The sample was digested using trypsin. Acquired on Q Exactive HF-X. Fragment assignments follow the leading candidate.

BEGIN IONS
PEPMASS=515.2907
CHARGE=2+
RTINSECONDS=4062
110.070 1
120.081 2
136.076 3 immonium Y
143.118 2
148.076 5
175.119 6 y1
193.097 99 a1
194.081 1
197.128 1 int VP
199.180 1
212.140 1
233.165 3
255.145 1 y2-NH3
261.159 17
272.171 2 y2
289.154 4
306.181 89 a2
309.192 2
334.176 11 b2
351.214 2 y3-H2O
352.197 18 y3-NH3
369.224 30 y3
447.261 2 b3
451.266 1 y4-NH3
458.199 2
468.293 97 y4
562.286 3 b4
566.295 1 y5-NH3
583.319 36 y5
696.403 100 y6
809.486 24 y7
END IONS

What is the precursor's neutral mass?
The expression (m/z − 1.00728) × 2 evaluates to 1028.567 Da.

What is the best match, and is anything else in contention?
(+57.02)-YIIDVPPR
Chance of being right: 90%

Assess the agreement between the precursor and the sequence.
Theoretical m/z = 515.2900, thus error = +1.3 ppm.

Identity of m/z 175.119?
The m/z 175.119 peak is y1, meaning the last residue (R), charge 1+.

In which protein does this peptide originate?
Secapin-2 (I1VC85), residues 53 to 60; it is shared, with other genes numbering 2.